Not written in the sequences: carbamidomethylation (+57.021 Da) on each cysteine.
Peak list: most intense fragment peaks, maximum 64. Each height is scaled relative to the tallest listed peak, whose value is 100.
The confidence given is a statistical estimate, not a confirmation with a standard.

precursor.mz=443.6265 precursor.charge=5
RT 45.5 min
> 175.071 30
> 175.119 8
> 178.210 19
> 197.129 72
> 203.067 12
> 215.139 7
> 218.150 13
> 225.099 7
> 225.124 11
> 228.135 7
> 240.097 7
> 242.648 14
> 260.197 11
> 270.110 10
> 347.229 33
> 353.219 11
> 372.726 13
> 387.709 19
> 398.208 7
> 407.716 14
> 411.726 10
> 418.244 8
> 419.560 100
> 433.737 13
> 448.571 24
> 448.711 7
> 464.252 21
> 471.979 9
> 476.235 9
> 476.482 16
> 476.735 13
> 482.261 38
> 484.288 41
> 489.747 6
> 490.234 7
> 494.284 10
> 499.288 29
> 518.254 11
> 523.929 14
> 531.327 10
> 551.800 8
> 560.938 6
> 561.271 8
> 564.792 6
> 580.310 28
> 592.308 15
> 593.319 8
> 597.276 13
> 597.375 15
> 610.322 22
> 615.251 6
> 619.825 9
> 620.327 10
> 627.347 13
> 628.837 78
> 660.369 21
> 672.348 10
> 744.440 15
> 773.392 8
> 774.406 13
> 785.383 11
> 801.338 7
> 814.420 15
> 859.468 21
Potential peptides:
1) ELKEQQDSPGDKDFLHSLK | very strong
Mods: none; Elemental formula: C96H152N26O34; Mass error: -0.1 ppm; Share of listed intensity explained: 58%; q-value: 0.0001; Precursor neutral mass: 2213.096 Da
Fragment assignments: int. DS-CO at 175.071; int. DS at 203.067; a2 at 215.139; int. HS at 225.099; b2-H2O at 225.124; y4(2+) at 242.648; y2 at 260.197; int. PGD at 270.110; y3 at 347.229; b3-H2O at 353.219; y6(2+) at 372.726; y11(3+) at 419.560; y12(3+) at 448.571; b4-H2O at 482.261; y4 at 484.288; y8(2+) at 494.284; int. LKEQ at 499.288; y9(2+) at 551.800; y10(2+) at 580.310; y5 at 597.375; b5-H2O at 610.322; y11-H2O(2+) at 619.825; y11-NH3(2+) at 620.327; y11(2+) at 628.837; y12(2+) at 672.348; y6 at 744.440; y14-NH3(2+) at 785.383; y7 at 859.468

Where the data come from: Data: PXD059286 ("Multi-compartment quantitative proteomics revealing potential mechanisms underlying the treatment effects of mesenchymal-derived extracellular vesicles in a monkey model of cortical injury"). Sample: Macaca mulatta. High Select depletion of abundant plasma proteins, detergent-cocktail extraction, precipitation and on-pellet trypsin digestion (SEPOD); nano-LC on 65 cm CSH C18 column, 180 min gradient, Orbitrap Fusion Lumos DDA, 240k MS1, HCD MS2 in Orbitrap. The sample: material: depleted plasma; health: cortical injury of primary motor cortex; time: 14 days after injury (before second infusion). Proteins were proteolysed with trypsin. Instrument: Orbitrap Fusion Lumos (fragmentation by HCD).